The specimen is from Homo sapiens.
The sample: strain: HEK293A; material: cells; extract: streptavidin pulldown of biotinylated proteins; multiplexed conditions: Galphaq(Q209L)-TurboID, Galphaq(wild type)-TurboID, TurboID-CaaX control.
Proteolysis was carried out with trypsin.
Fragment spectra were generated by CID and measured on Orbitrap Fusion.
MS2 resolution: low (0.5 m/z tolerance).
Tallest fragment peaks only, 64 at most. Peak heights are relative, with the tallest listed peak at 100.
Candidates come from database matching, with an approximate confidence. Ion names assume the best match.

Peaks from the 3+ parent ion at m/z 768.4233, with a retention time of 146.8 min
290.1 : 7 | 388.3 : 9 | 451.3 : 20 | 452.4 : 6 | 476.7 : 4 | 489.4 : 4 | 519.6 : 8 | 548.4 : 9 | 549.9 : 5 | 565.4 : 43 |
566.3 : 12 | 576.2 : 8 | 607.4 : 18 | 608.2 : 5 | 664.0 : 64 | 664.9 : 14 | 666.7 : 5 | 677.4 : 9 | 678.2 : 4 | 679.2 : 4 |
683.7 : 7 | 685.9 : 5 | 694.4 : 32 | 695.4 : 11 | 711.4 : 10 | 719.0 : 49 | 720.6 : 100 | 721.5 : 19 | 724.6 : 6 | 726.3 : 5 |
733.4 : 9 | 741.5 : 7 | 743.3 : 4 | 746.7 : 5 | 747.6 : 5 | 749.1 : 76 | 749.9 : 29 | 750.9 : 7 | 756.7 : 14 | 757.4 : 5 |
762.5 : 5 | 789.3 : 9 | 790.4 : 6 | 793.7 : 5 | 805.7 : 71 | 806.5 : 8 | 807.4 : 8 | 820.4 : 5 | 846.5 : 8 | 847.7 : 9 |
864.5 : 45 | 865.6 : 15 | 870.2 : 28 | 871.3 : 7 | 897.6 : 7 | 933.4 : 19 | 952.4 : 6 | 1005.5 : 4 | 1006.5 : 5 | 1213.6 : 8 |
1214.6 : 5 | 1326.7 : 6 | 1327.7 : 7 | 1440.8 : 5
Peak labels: 451.3 (y1 +K[+304.2071]); 565.4 (y2 +N); 694.4 (y3 +E); 807.4 (y4 +L); 864.5 (y5 +G); 489.4 (y6^2+ +I); 733.4 (b4); 820.4 (b5 +S); 549.9 (b7^2+ +MF); 1213.6 (b8 +D); 607.4 (b8^2+); 1326.7 (b9 +L); 664.0 (b9^2+); 720.6 (b10^2+ +I); 749.1 (b11^2+ +G); 805.7 (b12^2+ +L); 870.2 (b13^2+ +E); 548.4 (y2-NH3); 846.5 (y5-H2O); 933.4 (b6-H2O); 711.4 (b10-H2O^2+); 677.4 (y3-NH3 or y9^2+); 452.4 (y1 13C); 566.3 (y2 13C); 695.4 (y3 13C); 865.6 (y5 13C); 1214.6 (b8 13C)
Putative peptide: [+304.2071]-EADLSMFDLIGLENK[+304.2071], probability 99%
PTMs: a TMTpro tag on the N-terminus and a TMTpro tag on K15
Error: +4.6 ppm
Intensity explained: 67%
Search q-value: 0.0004
Taxon: Homo sapiens
Precursor neutral mass: 2302.248 Da